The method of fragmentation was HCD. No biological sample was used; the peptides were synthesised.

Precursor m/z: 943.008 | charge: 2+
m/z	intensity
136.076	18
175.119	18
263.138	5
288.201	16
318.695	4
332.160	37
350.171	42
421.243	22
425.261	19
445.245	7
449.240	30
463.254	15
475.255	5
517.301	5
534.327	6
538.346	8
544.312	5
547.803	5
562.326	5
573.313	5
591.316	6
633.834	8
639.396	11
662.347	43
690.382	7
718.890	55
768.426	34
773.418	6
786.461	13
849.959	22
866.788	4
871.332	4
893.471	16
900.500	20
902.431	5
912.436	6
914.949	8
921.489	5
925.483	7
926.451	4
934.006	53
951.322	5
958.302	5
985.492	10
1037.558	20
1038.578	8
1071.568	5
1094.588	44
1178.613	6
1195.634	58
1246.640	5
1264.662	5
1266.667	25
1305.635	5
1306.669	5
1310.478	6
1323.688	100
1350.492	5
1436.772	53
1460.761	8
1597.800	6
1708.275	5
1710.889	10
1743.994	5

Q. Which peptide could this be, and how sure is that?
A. VSYVLGATGHNFTLHLR
P(correct): 99%

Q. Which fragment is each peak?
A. {"y12": 1323.688, "y10": 1195.634, "y13^2+": 718.890, "precursor-H2O^2+": 934.006, "y13": 1436.772, "y9": 1094.588, "y12^2+": 662.347, "b3": 350.171, "b3-H2O": 332.160, "y14^2+": 768.426, "b4": 449.240, "y11": 1266.667, "a4": 421.243, "y15^2+": 849.959, "y8": 1037.558, "y7": 900.500, "y3": 425.261, "y1": 175.119, "imm Y": 136.076, "y16^2+": 893.471, "y2": 288.201, "internal SYVL": 463.254, "y6": 786.461, "y5": 639.396, "b16": 1710.889, "y4": 538.346, "b14": 1460.761, "y11^2+": 633.834, "b7": 690.382, "b8-H2O": 773.418, "y10-NH3": 1178.613, "a5": 534.327, "b15": 1597.800, "b5-H2O": 544.312, "internal YV": 263.138, "y9^2+": 547.803, "b5": 562.326, "y12-NH3": 1306.669, "b12": 1246.640}

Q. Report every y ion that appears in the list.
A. y1, y2, y3, y4, y5, y6, y7, y8, y9, y10, y11, y12, y13, y14, y15 and y16.

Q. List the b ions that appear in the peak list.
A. b3, b4, b5, b7, b12, b14, b15 and b16.

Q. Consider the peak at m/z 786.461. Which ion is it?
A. Identity of m/z 786.461: y6 - the last 6 residues (FTLHLR), charge 1+.

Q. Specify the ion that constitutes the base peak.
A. mz=1323.688; ion=y12; description=the last 12 residues (GATGHNFTLHLR), charge 1+